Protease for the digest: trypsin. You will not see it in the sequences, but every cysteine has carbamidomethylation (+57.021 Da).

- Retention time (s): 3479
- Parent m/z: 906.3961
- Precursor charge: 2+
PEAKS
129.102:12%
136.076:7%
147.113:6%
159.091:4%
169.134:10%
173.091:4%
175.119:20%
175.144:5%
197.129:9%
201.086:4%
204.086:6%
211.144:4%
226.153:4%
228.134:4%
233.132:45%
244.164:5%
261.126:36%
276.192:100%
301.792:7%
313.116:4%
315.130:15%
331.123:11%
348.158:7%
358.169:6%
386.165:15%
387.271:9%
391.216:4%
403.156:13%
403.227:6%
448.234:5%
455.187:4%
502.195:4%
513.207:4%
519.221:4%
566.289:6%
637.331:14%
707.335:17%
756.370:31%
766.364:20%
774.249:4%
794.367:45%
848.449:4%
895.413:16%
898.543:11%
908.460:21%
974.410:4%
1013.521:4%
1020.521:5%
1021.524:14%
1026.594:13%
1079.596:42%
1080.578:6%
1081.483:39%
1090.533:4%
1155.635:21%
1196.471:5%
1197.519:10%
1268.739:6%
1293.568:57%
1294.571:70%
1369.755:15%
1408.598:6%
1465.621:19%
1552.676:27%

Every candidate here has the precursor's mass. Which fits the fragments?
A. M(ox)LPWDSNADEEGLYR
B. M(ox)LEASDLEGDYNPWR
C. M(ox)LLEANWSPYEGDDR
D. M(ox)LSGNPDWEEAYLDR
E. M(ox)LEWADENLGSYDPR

D, M(ox)LSGNPDWEEAYLDR.

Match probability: 99%
Identified fragments:
  136.076 immonium Y
  159.091 immonium W
  175.119 y1
  197.129 b2-CH4SO
  233.132 a2
  261.126 b2
  348.158 b3
  403.227 y3
  502.195 b5-NH3
  513.207 int(NPDW)
  519.221 b5
  566.289 y4
  637.331 y5
  766.364 y6
  895.413 y7
  1081.483 y8
  1293.568 y10
  1294.571 y10 iso1